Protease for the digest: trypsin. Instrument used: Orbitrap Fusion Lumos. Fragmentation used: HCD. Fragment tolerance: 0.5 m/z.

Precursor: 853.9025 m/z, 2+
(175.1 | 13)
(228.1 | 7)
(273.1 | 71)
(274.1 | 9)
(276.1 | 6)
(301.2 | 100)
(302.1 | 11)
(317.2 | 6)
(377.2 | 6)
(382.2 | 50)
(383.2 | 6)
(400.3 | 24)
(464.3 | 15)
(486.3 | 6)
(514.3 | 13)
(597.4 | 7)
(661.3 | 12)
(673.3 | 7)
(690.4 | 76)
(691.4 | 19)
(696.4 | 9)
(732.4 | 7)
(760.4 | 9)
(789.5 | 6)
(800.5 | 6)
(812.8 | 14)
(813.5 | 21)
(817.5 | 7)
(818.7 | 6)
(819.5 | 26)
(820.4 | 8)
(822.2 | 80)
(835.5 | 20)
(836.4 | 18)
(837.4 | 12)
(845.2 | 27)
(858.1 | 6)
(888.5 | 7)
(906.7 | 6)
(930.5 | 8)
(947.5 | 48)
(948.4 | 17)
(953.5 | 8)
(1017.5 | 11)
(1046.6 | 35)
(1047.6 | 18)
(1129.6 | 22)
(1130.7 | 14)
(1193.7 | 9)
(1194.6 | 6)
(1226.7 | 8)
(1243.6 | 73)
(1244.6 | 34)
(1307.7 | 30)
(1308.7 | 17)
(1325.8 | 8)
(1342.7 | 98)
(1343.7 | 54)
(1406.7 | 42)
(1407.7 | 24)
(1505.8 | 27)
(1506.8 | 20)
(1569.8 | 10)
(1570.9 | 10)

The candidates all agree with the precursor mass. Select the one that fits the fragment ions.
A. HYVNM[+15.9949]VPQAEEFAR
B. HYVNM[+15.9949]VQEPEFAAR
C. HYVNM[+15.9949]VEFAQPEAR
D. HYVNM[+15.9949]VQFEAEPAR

The answer is B.

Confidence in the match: 0.99
Fragment annotation:
  175.1 y1
  228.1 y2-H2O
  273.1 a2
  301.2 b2
  317.2 y3
  382.2 b3-H2O
  400.3 b3
  464.3 y4
  486.3 a4
  514.3 b4
  597.4 y10 2+
  661.3 b5
  673.3 y6-NH3
  690.4 y6
  691.4 y6 13C
  732.4 a6
  760.4 b6
  819.5 y7
  820.4 y7 13C
  845.2 precursor-H2O 2+
  888.5 b7
  930.5 y8-NH3
  947.5 y8
  948.4 y8 13C
  1017.5 b8
  1046.6 y9
  1047.6 y9 13C
  1193.7 y10
  1194.6 y10 13C
  1226.7 b10-NH3
  1243.6 b10
  1244.6 b10 13C
  1307.7 y11
  1308.7 y11 13C
  1406.7 y12
  1407.7 y12 13C
  1569.8 y13
  1570.9 y13 13C